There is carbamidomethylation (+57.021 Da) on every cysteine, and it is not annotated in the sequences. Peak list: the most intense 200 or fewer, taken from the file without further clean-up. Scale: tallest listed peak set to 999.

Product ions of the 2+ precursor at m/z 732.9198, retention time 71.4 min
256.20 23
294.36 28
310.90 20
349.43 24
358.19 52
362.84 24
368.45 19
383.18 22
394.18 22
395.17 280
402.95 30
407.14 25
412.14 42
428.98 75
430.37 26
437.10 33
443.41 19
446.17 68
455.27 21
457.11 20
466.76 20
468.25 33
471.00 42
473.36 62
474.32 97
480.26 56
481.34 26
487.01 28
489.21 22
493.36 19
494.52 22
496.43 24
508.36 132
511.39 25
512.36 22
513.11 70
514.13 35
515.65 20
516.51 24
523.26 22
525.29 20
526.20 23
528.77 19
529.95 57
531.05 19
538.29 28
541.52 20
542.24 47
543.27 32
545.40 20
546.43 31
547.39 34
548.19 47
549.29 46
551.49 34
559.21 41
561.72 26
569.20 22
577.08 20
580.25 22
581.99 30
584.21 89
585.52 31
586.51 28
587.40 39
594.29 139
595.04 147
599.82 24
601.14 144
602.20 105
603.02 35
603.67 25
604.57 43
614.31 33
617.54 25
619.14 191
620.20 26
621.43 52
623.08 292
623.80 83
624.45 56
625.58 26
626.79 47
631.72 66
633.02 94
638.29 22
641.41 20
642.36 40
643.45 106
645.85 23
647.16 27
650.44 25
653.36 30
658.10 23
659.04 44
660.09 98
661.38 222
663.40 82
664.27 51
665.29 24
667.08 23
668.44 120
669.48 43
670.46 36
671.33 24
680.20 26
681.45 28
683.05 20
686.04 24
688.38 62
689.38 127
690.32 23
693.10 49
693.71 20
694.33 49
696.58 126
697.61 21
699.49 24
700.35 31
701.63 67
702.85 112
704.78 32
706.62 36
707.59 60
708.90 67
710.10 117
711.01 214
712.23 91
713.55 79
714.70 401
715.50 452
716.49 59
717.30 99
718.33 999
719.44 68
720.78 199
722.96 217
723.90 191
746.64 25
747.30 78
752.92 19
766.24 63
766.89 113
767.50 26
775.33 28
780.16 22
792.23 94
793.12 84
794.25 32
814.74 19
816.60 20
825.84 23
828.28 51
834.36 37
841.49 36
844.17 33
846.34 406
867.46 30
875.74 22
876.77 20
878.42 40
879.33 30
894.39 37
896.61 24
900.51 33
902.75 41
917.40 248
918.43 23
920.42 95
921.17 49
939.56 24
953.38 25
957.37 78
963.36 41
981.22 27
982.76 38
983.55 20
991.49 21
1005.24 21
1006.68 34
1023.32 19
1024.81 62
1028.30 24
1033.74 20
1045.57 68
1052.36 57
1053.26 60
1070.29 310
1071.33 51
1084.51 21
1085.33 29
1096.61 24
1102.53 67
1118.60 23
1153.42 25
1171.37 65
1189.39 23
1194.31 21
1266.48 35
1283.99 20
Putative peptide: GAFSGQAQPLLTLR[Label:13C(6)]
Certainty: 99%
Other possibilities: none
Protein: TBC1 domain family member 5 (Tbc1d5, Q80XQ2) | Position in protein: 747-760 | Species: Mus musculus | Neutral mass: 1463.825 Da | Order taken from the database: G1-S4, G5-Q6, T12-R14
Assignments: 395.17 [y3] | 508.36 [y4] | 548.19 [b6] | 601.14 [b7-H2O] | 619.14 [b7] | 620.20 [b7 M+1] | 700.35 [y6-H2O] | 718.33 [y6] | 719.44 [y6 M+1] | 844.17 [b9] | 846.34 [y7] | 917.40 [y8] | 918.43 [y8 M+1] | 957.37 [b10] | 1052.36 [b11-H2O] | 1070.29 [b11] | 1071.33 [b11 M+1] | 1084.51 [y10-H2O] | 1102.53 [y10] | 1153.42 [b12-H2O]

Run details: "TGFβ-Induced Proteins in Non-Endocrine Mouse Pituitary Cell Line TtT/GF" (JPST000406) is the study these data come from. Biological source: Mus musculus. Digestion was done with trypsin. MS/MS acquired on LTQ Orbitrap. The fragment scans are low resolution (about ±0.5 m/z).